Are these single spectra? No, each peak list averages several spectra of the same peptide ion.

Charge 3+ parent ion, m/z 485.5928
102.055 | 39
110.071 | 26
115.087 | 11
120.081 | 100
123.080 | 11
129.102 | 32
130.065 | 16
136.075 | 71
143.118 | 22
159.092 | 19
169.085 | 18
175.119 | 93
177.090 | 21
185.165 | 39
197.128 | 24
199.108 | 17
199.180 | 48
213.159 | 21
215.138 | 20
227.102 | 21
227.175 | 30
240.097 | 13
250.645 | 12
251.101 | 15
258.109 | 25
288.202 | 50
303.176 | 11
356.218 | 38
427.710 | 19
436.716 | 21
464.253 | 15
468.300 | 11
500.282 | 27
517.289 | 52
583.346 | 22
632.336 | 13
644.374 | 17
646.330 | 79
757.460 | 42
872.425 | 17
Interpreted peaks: 102.055 -> imm E | 159.092 -> imm W | 175.119 -> y1+ | 199.180 -> a2+ | 227.175 -> b2+ | 356.218 -> b3+ | 427.710 -> y7-H2O++ | 436.716 -> y7++ | 517.289 -> y4+ | 583.346 -> b5+ | 646.330 -> y5+ | 872.425 -> y7+
Possible sequences: {"IIEINPEEGWVR": "firm"}
Elemental formula: C66H103N17O20
Monoisotopic mass: 1453.7565 Da
Intensity explained: 40%
Cleavages seen: 6 of 11
Protein match: D-2-hydroxyglutarate dehydrogenase (ydiJ, P77748)
Residues whose order the peaks leave open: I4-N5, P6-E7, G9-V11

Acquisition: Organism(s): Escherichia coli. Fragmentation by HCD.